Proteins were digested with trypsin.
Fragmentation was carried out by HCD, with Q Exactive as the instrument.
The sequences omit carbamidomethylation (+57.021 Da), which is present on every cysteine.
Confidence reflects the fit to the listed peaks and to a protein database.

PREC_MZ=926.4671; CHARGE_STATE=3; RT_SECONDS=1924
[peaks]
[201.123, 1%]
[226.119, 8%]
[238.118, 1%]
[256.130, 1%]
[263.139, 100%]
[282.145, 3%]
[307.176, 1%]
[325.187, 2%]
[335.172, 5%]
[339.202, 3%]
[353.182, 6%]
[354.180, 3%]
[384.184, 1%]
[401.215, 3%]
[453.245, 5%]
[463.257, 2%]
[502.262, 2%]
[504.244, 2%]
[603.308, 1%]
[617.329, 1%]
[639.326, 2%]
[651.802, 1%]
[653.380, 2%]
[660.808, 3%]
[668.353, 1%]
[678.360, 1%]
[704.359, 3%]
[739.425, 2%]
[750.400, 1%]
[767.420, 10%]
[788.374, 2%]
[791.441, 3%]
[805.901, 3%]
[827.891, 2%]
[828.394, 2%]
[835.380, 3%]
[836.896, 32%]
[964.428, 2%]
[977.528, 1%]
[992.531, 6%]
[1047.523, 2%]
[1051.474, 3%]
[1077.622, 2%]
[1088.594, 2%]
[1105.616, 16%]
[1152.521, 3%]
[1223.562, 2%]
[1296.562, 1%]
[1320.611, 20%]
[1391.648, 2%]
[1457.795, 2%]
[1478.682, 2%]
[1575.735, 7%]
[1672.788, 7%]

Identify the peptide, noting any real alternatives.
KWPQGAVPQLPPSAPATSEMTTTPER - 0.99

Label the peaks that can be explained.
y16++: 836.896
y12: 1320.611
b10: 1105.616
b7: 767.420
int PQ: 226.119
y16: 1672.788
y15: 1575.735
int PPSA: 353.182
b9: 992.531
int PQGAV: 453.245
y10: 1152.521
int PQL: 339.202
y3: 401.215
y12++: 660.808
y6: 704.359
y9: 1051.474
int PPS: 282.145
int PQGA: 354.180
a10: 1077.622
y14: 1478.682
y13: 1391.648
y15++: 788.374
int VPQ: 325.187
y11: 1223.562
y16-H2O++ M+1: 828.394
b10-NH3: 1088.594
y4: 502.262
b14: 1457.795
a7: 739.425
y16-H2O++: 827.891
y5: 603.308
b7-NH3: 750.400
y12-H2O++: 651.802
b6: 668.353
y3-NH3: 384.184
int PSA-H2O: 238.118
int PSA: 256.130

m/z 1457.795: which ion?
m/z 1457.795 represents b14, namely the first 14 residues (KWPQGAVPQLPPSA), charge 1+.

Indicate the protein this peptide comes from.
Multifunctional protein CAD (CAD, P27708), residues 1811 to 1836.